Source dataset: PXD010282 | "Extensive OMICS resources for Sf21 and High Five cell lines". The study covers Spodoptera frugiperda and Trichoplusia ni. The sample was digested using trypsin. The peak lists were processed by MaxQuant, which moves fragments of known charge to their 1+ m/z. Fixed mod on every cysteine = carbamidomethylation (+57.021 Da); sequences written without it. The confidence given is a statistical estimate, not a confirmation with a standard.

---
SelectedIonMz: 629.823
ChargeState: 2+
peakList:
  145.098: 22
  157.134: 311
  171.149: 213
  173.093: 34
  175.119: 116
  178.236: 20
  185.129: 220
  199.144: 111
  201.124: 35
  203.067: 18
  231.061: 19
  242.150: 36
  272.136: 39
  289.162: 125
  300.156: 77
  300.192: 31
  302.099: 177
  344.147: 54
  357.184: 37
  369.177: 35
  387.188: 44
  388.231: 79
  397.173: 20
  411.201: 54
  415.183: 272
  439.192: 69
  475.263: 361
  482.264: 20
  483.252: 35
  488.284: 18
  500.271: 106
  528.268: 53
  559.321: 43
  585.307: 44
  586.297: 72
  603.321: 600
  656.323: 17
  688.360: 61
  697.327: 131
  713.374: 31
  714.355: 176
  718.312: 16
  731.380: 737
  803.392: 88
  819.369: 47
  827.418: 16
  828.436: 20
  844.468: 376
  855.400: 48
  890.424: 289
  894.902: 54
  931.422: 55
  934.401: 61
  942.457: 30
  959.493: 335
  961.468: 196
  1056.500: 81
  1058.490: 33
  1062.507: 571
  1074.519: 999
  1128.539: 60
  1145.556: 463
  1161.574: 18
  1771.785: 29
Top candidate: LADDLQQSVNR, 99%
Modified residues: none
Elemental formula: C51H87N17O20
Monoisotopic mass: 1257.6313 Da
Share of listed intensity explained: 71%
Backbone bonds with an ion: 10 of 10
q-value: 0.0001
Stretches of unproven order: none
Peak labels: 157.134 is a2 | 175.119 is y1 | 185.129 is b2 | 203.067 is internal-DD-CO | 231.061 is internal-DD | 242.150 is internal-LQ | 272.136 is y2-NH3 | 289.162 is y2 | 300.156 is b3 | 302.099 is internal-ADD | 344.147 is internal-DDL | 387.188 is a4 | 388.231 is y3 | 397.173 is b4-H2O | 415.183 is b4 | 475.263 is y4 | 500.271 is a5 | 528.268 is b5 | 585.307 is y5-H2O | 586.297 is y5-NH3 | 603.321 is y5 | 656.323 is b6 | 713.374 is y6-H2O | 714.355 is y6-NH3 | 731.380 is y6 | 844.468 is y7 | 942.457 is y8-NH3 | 959.493 is y8 | 1056.500 is y9-H2O | 1074.519 is y9 | 1128.539 is y10-NH3 | 1145.556 is y10